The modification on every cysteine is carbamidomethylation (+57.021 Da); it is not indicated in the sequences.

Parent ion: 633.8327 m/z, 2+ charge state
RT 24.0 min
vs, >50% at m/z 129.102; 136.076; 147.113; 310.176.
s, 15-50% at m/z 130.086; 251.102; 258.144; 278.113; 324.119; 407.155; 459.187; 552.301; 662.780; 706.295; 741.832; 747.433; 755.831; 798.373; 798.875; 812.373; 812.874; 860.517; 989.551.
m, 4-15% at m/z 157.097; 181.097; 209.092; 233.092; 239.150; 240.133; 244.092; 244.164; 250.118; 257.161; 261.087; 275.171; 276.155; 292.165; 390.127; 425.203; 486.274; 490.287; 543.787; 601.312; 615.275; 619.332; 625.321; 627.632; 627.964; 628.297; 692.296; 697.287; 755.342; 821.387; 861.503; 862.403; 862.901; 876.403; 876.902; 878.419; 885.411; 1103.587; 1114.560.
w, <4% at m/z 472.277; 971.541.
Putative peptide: YNEIKETIEK (99%)
Mods: none
Chemical formula: C56H91N13O20
Precursor mass error: +0.4 ppm
Bonds covered: 9 of 9
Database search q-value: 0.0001
Assignments: 129.102 = y1-H2O; 136.076 = imm(Y); 147.113 = y1; 130.086 = y1-NH3; 258.144 = y2-H2O; 278.113 = b2; 747.433 = y6; 407.155 = b3; 989.551 = y8; 860.517 = y7; 552.301 = y9++; 619.332 = y5; 601.312 = y5-H2O; 276.155 = y2; 490.287 = y4; 1103.587 = y9; 261.087 = b2-NH3; 625.321 = precursor-NH3++; 486.274 = y8-H2O++; 878.419 = b7; 250.118 = a2; 543.787 = y9-NH3++; 390.127 = b3-NH3; 971.541 = y8-H2O; 472.277 = y4-H2O

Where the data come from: Digestion was done with trypsin. The peptide ions were fragmented by HCD; the mass spectrometer was Orbitrap Exploris 480.